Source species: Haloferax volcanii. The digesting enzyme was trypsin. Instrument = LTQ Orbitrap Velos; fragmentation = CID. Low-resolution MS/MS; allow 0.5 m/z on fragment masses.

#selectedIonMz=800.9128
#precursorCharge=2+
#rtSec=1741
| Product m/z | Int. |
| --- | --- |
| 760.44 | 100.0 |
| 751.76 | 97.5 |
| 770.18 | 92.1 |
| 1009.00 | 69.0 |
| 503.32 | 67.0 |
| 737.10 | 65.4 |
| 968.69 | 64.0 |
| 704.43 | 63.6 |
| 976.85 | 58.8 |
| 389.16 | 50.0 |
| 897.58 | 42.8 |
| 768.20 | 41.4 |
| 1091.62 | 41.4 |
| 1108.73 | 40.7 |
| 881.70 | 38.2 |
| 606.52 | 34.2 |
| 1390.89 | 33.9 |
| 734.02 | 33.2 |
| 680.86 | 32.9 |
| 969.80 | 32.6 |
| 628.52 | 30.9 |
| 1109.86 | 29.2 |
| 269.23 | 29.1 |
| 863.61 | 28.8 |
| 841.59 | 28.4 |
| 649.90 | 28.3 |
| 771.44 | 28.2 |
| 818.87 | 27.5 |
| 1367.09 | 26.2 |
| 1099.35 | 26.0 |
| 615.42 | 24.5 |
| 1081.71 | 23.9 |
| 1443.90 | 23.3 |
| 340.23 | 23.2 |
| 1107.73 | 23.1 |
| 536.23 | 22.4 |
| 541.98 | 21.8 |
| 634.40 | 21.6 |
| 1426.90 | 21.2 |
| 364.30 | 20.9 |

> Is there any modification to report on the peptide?
The answer is no.

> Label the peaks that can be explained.
364.30	b3
389.16	y3
503.32	y4
615.42	b5-H2O or y5-NH3
704.43	b6
760.44	y6
841.59	b7
897.58	y7
968.69	y8
969.80	y8 iso1
1081.71	b9-NH3
1107.73	y9-NH3
1426.90	b12

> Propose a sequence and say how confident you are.
1) EAYLRAHQENLTR [99%]

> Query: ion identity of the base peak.
You are looking at y6 at m/z 760.44, which corresponds to the last 6 residues (QENLTR), charge 1+.

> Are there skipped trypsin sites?
The enzyme failed to cut after R5, giving a count of 1.

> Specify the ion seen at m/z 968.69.
It is y8 at m/z 968.69: the last 8 residues (AHQENLTR), charge 1+.